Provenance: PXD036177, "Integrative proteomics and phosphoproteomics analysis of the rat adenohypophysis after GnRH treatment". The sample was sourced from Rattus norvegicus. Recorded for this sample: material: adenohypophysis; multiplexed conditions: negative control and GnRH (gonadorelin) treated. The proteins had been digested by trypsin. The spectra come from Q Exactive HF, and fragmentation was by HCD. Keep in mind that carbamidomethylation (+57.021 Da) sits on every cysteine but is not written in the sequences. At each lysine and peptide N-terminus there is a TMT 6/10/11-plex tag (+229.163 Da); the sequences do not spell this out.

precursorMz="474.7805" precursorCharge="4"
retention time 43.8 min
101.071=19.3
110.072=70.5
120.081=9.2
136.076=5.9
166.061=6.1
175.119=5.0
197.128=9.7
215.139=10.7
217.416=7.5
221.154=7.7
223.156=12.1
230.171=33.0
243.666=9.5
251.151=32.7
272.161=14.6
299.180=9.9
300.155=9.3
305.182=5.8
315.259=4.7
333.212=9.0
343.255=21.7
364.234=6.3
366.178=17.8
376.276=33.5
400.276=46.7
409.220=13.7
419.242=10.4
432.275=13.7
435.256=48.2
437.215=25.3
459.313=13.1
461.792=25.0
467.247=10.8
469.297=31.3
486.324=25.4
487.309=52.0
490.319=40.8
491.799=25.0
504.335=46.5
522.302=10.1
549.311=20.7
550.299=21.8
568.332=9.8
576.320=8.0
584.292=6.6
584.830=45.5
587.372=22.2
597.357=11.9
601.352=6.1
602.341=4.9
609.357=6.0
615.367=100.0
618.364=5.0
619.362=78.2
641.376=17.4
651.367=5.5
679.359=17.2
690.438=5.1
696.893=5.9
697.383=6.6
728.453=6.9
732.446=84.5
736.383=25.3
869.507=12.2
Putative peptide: LGSQLADLHLENK - 99%
Modifications: only the fixed ones
Chemical formula: C78[13C]8H144N20[15N]2O25
Calculated mass: 1895.0882 Da
Mass error: +2.5 ppm
Matched intensity: 72%
Bonds covered: 12 of 12
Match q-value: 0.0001
What each peak is: {"376.276": "y1", "490.319": "y2", "619.362": "y3", "732.446": "y4", "869.507": "y5", "435.256": "y5^2", "491.799": "y6^2", "549.311": "y7^2", "584.830": "y8^2", "641.376": "y9^2", "343.255": "b1", "400.276": "b2", "487.309": "b3", "615.367": "b4", "728.453": "b5", "601.352": "y3-H2O", "602.341": "y3-NH3", "576.320": "y8-NH3^2", "696.893": "y10-NH3^2", "469.297": "b3-H2O", "597.357": "b4-H2O", "315.259": "a1", "459.313": "a3", "587.372": "a4", "223.156": "int. LH-CO", "251.151": "int. LH", "300.155": "int. LAD", "364.234": "int. LHL", "366.178": "int. DLH", "437.215": "int. ADLH", "101.071": "immonium Q", "110.072": "immonium H", "230.171": "cleaved tag"}